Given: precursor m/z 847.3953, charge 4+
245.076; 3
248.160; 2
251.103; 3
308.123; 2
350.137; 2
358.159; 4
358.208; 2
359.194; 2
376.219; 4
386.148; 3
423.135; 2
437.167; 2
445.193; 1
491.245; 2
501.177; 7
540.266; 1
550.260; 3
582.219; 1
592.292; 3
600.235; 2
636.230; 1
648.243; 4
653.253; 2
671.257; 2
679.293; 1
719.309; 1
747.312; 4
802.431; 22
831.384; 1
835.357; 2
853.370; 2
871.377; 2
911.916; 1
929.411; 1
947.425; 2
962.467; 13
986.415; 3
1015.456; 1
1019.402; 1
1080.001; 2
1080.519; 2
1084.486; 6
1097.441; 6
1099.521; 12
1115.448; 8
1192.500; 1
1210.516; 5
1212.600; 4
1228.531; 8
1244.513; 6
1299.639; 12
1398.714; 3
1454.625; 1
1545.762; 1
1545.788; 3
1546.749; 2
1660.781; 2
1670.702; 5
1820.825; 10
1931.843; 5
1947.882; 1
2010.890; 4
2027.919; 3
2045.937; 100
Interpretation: SYGEYASLDELLPQC[+57.0215]DFVSLHC[+57.0215]PLTDQTK [secure, 99%]
Modifications: carbamidomethylation on C15 and carbamidomethylation on C22
Elemental formula: C148H224N36O51S2
Monoisotopic mass: 3385.5483 Da
Cleavages seen: 23 of 28
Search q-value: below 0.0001
Residues whose order the peaks leave open: S1-Y2, S7-L8, P13-Q14, P23-L24, T28-K29
What each peak is: y2 248.160 | y3 376.219 | y4 491.245 | y5 592.292 | y7 802.431 | y8 962.467 | y9 1099.521 | y9^2 550.260 | y10 1212.600 | y11 1299.639 | y12 1398.714 | y13 1545.762 | y14 1660.781 | y15 1820.825 | y17 2045.937 | y18^2 1080.001 | b2 251.103 | b3 308.123 | b4 437.167 | b5 600.235 | b6 671.257 | b8 871.377 | b9 986.415 | b10 1115.448 | b11 1228.531 | y3-H2O 358.208 | y3-NH3 359.194 | y16-NH3 1931.843 | y17-H2O 2027.919 | b5-H2O 582.219 | b6-H2O 653.253 | b8-H2O 853.370 | b10-H2O 1097.441 | b11-H2O 1210.516 | int DE 245.076 | int YGE 350.137 | int LDE 358.159 | int PQC[+57.0215] 386.148 | int C[+57.0215]DF 423.135 | int SLDE 445.193 | int PQC[+57.0215]D 501.177 | int PQC[+57.0215]DF 648.243 | int PQC[+57.0215]DFV 747.312

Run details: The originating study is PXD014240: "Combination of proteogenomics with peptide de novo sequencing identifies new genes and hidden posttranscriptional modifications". The origin of the sample is Sordaria macrospora. Experimental condition: strain: R19027 (wild type); genotype: wild type; genome: PRJNA391581; material: mycelium; time: 7 days; medium: BMM liquid medium; method: trypsin digestion, pH 8. The sample was digested using trypsin.